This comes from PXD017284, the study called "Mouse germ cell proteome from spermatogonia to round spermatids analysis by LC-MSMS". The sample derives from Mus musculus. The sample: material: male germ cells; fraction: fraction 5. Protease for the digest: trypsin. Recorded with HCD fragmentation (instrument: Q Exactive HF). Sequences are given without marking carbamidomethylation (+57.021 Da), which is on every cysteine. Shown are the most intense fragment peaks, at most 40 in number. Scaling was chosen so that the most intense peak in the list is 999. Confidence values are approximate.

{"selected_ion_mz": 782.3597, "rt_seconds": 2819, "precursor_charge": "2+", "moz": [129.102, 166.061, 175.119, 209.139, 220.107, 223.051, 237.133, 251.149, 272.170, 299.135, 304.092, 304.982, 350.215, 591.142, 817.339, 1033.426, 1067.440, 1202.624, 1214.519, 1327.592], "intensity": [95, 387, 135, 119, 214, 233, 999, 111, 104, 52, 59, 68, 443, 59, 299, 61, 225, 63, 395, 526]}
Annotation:
y1 175.119
y2 272.170
y6 817.339
y8 1067.440
y9 1214.519
y10 1327.592
b2 237.133
b3 350.215
a2 209.139
HL internal 251.149
First choice: VHLFSYPCCQPR [99%]
Molecular formula: C69H102N20O18S2; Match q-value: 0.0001; From protein: Echinoderm microtubule-associated protein-like 2 (Eml2, Q7TNG5); Organism: Mus musculus; Measured neutral mass: 1562.705 Da; Residues whose order the peaks leave open: V1-H2, S5-Y6, P7-Q10